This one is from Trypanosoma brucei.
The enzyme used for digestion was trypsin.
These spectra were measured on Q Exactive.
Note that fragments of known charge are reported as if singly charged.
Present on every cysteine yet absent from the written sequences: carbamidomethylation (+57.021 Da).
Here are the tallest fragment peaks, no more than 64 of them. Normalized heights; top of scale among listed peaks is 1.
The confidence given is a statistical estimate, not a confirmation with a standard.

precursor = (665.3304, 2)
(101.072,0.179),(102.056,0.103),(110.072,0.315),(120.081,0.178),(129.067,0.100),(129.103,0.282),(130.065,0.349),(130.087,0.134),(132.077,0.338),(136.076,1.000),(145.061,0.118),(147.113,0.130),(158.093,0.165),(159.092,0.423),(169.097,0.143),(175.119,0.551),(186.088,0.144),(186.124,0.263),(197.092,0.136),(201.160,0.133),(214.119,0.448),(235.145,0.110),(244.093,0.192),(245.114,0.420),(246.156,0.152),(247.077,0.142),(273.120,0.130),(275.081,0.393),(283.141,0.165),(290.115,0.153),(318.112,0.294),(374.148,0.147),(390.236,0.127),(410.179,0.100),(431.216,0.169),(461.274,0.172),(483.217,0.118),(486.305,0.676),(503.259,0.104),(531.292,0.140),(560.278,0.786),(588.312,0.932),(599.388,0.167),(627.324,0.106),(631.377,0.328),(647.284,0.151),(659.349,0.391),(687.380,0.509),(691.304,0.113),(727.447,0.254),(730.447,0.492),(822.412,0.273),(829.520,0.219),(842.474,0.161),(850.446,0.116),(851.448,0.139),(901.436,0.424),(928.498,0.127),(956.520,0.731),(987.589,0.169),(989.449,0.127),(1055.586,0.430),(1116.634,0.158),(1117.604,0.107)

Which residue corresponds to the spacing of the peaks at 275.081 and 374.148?
Here the gap is 99.067, a match for valine (V) with its residue mass of 99.068.

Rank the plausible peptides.
NCVNDQLPTIR 99%

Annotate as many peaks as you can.
101.07 [immonium Q], 158.09 [y1-NH3], 175.12 [y1], 275.08 [b2], 374.15 [b3], 486.31 [y4], 599.39 [y5], 727.45 [y6], 842.47 [y7], 956.52 [y8], 1055.59 [y9]

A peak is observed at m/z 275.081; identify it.
The peak at m/z 275.081 belongs to b2, i.e. the first 2 residues (NC), charge 1+.

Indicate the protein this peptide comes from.
ATP synthase, putative (Tb11.01.1190, Q383Y7), residues 196 to 206.

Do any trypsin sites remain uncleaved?
Count: 0.

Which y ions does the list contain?
y1, y4, y5, y6, y7, y8 and y9.